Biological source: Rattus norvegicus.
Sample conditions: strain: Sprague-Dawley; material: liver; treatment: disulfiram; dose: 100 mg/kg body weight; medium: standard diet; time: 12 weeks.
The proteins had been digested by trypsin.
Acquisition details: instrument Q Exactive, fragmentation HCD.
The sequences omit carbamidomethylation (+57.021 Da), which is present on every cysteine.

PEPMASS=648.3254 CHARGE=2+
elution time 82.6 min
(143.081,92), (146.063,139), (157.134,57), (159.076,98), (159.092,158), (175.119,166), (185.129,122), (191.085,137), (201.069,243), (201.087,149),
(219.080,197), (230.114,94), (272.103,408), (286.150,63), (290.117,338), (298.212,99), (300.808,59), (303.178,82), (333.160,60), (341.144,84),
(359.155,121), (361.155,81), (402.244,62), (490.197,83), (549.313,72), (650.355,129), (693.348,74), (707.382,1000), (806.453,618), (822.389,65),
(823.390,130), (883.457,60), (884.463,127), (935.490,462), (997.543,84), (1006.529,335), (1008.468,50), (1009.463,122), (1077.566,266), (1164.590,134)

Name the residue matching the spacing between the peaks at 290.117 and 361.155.
Observed difference: 71.038. Matching residue: alanine (A). Residue mass: 71.037.

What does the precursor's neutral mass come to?
Neutral mass = 2 × (m/z − 1.00728) = 1294.636 Da.

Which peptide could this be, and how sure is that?
MSAAEVGTFVQR (firm)

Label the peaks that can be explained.
y1 175.119
y2 303.178
y3 402.244
y4 549.313
y5 650.355
y6 707.382
y7 806.453
y8 935.490
y9 1006.529
y10 1077.566
y11 1164.590
b2 219.080
b3 290.117
b4 361.155
b5 490.197
y2-NH3 286.150
b2-H2O 201.069
b3-H2O 272.103
a2 191.085
a4 333.160
internal AA 143.081
internal SA 159.076
internal AE 201.087
internal SAA 230.114
internal SAAE 359.155

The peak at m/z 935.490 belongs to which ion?
Ion: y8. m/z: 935.490. Corresponds to the last 8 residues (EVGTFVQR), charge 1+.